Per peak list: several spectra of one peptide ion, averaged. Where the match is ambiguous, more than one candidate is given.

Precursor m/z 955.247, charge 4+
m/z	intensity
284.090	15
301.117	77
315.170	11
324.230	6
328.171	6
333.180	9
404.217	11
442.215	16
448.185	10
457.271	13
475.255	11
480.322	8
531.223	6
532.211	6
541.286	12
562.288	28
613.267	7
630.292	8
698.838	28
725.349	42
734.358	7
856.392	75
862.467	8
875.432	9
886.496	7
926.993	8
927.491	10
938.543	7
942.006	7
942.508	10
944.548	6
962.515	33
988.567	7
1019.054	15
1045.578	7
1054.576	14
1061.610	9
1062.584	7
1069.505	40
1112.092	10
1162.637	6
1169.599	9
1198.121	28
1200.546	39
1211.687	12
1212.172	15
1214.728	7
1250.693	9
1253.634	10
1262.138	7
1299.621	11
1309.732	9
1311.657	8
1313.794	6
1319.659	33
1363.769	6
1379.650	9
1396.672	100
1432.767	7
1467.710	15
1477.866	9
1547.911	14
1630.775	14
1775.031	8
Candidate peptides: {"NGEFTVNIALIDHGKPILGVVYAPVMNVMYSAAEGK": "90%"}
Modified residues: none | Formula: C173H273N43O50S2 | Calculated monoisotopic mass: 3816.9583 Da | Matched intensity: 63% | Backbone bonds with an ion: 15 of 35 | Protein match: 3'(2'),5'-bisphosphate nucleotidase CysQ (cysQ, P22255) | Residues: 95-130 | Protein's organism: Escherichia coli | Residues whose order the peaks leave open: N1-E3, T5-I8, A9-V21, N27-V28, E34-K36
Annotated peaks: y13 1396.67, b3 301.12, y8 856.39, y7 725.35, y10 1069.51, y11 1200.55, y13²⁺ 698.84, y6 562.29, internal-PVMN 442.22, y14 1467.71, b3-NH3 284.09, y15 1630.78, internal-PVMNV 541.29, y4 404.22, y5 475.26, y12 1299.62, y3-H2O 315.17, b4 448.19, y13-NH3 1379.65, b25²⁺ 1309.73, y3 333.18, b8 875.43, b6-H2O 630.29, internal-PILGV 480.32, y14²⁺ 734.36, b5-NH3 532.21, b5-H2O 531.22, internal-PVM 328.17, internal-PIL 324.23

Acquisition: The sample material stems from Escherichia coli. MS/MS fragmentation: HCD.